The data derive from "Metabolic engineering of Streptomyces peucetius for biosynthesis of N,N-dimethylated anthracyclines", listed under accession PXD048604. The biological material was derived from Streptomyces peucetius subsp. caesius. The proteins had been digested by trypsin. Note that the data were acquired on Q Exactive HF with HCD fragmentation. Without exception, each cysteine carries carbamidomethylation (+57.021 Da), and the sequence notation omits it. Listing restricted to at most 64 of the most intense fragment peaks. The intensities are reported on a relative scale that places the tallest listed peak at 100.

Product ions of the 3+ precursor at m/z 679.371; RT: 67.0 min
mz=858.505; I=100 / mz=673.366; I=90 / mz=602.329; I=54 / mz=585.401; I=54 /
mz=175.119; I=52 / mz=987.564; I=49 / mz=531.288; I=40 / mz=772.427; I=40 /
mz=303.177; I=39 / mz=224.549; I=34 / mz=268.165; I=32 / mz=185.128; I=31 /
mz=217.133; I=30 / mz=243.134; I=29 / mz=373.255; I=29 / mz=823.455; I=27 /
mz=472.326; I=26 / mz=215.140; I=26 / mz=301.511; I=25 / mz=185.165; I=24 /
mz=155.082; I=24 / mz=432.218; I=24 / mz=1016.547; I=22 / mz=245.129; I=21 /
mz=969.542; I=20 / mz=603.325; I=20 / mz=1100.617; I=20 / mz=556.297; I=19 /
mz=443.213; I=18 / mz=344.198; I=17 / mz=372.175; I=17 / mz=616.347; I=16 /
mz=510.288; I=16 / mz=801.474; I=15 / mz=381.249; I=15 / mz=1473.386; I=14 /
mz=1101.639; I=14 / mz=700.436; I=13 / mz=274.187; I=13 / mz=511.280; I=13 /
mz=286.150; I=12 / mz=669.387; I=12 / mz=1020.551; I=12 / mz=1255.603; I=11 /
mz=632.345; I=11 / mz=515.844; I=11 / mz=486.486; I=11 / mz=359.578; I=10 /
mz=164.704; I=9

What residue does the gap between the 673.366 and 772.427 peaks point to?
Peak-to-peak difference 99.061; matches valine (V), residue mass 99.068.

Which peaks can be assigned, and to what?
175.119 y1; 303.177 y2; 432.218 y3; 531.288 y4; 602.329 y5; 673.366 y6; 772.427 y7; 1016.547 y9; 616.347 b6; 1020.551 b10; 286.150 y2-NH3; 185.165 a2; 344.198 internal PFV

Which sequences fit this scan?
VLGFAQFIGSPFVAAVEQR 0.99
Further peaks fit a co-eluting peptide: LALEELPGLLEGTDLVVVR, charge 3, m/z 679.40; its peaks: 185.128 b2; 274.187 y2; 373.255 y3; 472.326 y4; 556.297 b5; 700.436 y6; 823.455 b8; 858.505 y8